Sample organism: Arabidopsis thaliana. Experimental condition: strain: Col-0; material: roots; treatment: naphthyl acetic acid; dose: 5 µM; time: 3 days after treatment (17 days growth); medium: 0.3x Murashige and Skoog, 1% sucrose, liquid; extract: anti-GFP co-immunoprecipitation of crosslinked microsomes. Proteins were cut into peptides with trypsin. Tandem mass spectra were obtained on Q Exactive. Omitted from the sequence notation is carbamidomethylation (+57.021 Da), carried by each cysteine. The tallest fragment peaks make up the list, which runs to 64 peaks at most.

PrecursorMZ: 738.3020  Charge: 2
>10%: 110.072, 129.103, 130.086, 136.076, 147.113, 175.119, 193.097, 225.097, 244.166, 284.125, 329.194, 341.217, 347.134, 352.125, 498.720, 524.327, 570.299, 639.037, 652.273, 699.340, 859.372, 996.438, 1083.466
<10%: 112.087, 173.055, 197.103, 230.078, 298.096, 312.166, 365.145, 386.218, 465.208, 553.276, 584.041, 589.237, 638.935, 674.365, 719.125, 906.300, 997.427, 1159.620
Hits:
- GDGYSHCEPSGPGR	99%
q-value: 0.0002
Precursor neutral mass: 1474.589 Da
Residues whose order the peaks leave open: G1-D2, P9-S10, P12-G13
Fragment matches:
110.072 → H immonium
112.087 → R-NH3 immonium
136.076 → Y immonium
173.055 → b2+
175.119 → y1+
197.103 → int. SH-CO
225.097 → int. SH
230.078 → b3+
298.096 → int. HC
312.166 → y3-NH3+
329.194 → y3+
386.218 → y4+
498.720 → y9++
553.276 → y6-NH3+
570.299 → y6+
652.273 → y12++
699.340 → y7+
859.372 → y8+
906.300 → b8+
996.438 → y9+
1083.466 → y10+